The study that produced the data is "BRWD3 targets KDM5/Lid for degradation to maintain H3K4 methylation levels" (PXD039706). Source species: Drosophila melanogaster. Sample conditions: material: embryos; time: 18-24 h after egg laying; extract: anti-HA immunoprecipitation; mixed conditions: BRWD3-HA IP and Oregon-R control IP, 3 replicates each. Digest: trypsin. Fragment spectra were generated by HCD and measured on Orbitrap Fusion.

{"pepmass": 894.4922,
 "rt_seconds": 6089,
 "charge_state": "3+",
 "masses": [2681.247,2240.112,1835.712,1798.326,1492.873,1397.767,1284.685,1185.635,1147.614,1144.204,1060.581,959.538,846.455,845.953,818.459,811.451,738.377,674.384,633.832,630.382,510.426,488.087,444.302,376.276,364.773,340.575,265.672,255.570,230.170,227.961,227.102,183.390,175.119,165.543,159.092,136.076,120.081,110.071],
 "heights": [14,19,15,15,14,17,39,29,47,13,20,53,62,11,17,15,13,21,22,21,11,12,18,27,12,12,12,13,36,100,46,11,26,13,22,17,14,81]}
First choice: [TMT6plex]-TLWSEIPEVIHSC[Carbamidomethyl]ILPTLTSR
Reliability: near certain
PTMs: a TMT 6/10/11-plex tag on the N-terminus and carbamidomethylation on C13
Elemental formula: C118[13C]4H198N29[15N]O35S
Precursor error: +3.2 ppm
Explained intensity: 54%
Precursor neutral mass: 2680.455 Da
Annotated peaks:
y(1) +R	175.12
y(6)	674.38
y(9) +C[Carbamidomethyl]IL	1060.58
y(10) +S	1147.61
b(2) +[TMT6plex]-TL	444.30
b(3) +W	630.38
b(5) +SE	846.46
b(6) +I	959.54
b(8) +PE	1185.64
y(11)-H2O^2	633.83
a(5)	818.46
internal PE	227.10
immonium H	110.07
immonium W	159.09
intact tag	230.17